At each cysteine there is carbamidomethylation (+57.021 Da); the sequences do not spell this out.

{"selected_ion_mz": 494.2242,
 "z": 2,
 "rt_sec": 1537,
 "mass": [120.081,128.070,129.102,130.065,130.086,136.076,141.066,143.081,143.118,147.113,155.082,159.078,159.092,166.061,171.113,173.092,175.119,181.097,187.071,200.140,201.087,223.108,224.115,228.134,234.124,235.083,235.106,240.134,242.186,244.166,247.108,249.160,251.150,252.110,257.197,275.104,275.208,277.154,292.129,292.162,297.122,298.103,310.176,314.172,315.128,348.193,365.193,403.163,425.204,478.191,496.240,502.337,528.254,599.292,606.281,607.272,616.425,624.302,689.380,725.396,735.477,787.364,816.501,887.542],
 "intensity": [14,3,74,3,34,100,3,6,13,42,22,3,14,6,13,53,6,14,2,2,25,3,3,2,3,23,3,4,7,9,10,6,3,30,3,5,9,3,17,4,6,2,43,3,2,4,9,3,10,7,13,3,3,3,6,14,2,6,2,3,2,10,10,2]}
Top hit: AEYQADYK, 0.99
Modifications: none
Chemical formula: C44H62N10O16
Monoisotopic mass: 986.4345 Da
Share of listed intensity explained: 59%
Backbone bonds with an ion: 6 of 7
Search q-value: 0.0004
Neutral mass: 986.434 Da
Residues the ladder does not order: A1-E2
Fragment annotation: 129.102 = y1-H2O | 130.086 = y1-NH3 | 136.076 = Y immonium | 147.113 = y1 | 159.078 = internal AD-CO | 173.092 = a2 | 187.071 = internal AD | 201.087 = b2 | 292.129 = internal YQ | 310.176 = y2 | 315.128 = internal QAD | 425.204 = y3 | 478.191 = internal YQAD | 496.240 = y4 | 607.272 = y5-NH3 | 624.302 = y5 | 787.364 = y6

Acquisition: The enzyme used for digestion was trypsin. Acquisition instrument: Q Exactive.